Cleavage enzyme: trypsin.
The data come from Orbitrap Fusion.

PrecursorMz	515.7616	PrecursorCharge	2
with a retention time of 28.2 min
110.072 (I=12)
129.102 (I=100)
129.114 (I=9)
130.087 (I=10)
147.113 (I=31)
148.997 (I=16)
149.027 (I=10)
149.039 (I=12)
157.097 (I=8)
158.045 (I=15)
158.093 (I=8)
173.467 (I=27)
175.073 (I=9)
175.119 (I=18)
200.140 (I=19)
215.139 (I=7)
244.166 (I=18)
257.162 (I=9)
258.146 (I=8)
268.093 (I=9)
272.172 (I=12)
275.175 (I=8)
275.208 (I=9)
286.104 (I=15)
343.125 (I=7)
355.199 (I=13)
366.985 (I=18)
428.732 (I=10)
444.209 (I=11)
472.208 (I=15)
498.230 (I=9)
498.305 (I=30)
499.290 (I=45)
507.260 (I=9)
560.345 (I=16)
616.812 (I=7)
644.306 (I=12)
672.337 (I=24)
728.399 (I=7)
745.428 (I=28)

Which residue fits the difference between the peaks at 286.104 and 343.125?
The interval measures 57.021 and matches glycine (G), residue mass 57.021.

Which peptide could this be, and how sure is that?
1. (fo)-EQGQGDLKK, 85%

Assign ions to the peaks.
[(129.102, "y1-H2O"), (130.087, "y1-NH3"), (147.113, "y1"), (158.045, "b1"), (268.093, "b2-H2O"), (275.208, "y2"), (286.104, "b2"), (343.125, "b3"), (428.732, "y8-NH3++"), (560.345, "y5"), (728.399, "y7-NH3"), (745.428, "y7")]

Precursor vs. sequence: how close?
The error is -0.4 ppm relative to the theoretical m/z of 515.7618.

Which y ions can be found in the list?
y1, y2, y5 and y7.

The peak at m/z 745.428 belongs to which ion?
Peak at m/z 745.428, assigned y7: the last 7 residues (GQGDLKK), charge 1+.

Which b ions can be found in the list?
b1, b2 and b3.